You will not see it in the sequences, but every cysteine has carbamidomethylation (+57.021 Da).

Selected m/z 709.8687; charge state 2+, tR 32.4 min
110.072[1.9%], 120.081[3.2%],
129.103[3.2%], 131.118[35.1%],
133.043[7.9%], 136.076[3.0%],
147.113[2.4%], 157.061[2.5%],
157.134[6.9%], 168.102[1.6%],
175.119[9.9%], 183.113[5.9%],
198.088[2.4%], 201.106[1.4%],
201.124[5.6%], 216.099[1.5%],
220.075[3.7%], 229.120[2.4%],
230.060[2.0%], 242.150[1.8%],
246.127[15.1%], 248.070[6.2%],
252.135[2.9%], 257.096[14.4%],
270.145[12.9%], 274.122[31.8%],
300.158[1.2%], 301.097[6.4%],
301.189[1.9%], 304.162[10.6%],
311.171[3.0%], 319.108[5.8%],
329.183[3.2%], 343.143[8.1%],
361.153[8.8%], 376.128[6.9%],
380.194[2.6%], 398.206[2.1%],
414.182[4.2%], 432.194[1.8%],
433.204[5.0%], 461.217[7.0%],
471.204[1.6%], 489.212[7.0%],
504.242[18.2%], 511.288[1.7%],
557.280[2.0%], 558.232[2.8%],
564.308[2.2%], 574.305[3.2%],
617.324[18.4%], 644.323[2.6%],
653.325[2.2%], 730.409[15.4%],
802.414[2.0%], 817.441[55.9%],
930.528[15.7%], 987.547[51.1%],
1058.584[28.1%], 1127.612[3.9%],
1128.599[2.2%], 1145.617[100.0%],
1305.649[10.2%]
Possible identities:
- ICSAGLSLLAEER - 99%
Elemental formula: C59H103N17O21S | Calculated mass: 1417.7235 Da | Precursor error: -0.5 ppm | Share of listed intensity explained: 81% | Cleavages seen: 12 of 12 | Protein match: N-terminal Xaa-Pro-Lys N-methyltransferase 1 (NTMT1, Q9BV86) | Location: 194-206 | Measured neutral mass: 1417.723 Da
Peak assignments: 175.119 (y1), 304.162 (y2), 433.204 (y3), 504.242 (y4), 617.324 (y5), 730.409 (y6), 817.441 (y7), 930.528 (y8), 987.547 (y9), 1058.584 (y10), 1145.617 (y11), 1305.649 (y12), 653.325 (y12++), 274.122 (b2), 361.153 (b3), 432.194 (b4), 489.212 (b5), 802.414 (b8), 1127.612 (y11-H2O), 1128.599 (y11-NH3), 564.308 (y11-H2O++), 644.323 (y12-H2O++), 343.143 (b3-H2O), 414.182 (b4-H2O), 471.204 (b5-H2O), 246.127 (a2), 461.217 (a5), 183.113 (int LS-H2O), 198.088 (int SAG-H2O), 201.124 (int LS), 216.099 (int SAG), 220.075 (int CS-CO), 230.060 (int CS-H2O), 242.150 (int AGL), 248.070 (int CS), 301.097 (int CSA-H2O), 319.108 (int CSA), 329.183 (int SAGL), 376.128 (int CSAG), 133.043 (immonium C(cam))

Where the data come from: Organism: Homo sapiens. The sample: run type: fraction series; strain: Hep3B; material: cells; health: hepatocellular carcinoma; method: Q Exactive, data-dependent LC-MS/MS; fraction: fraction 8. Fragmentation technique: HCD.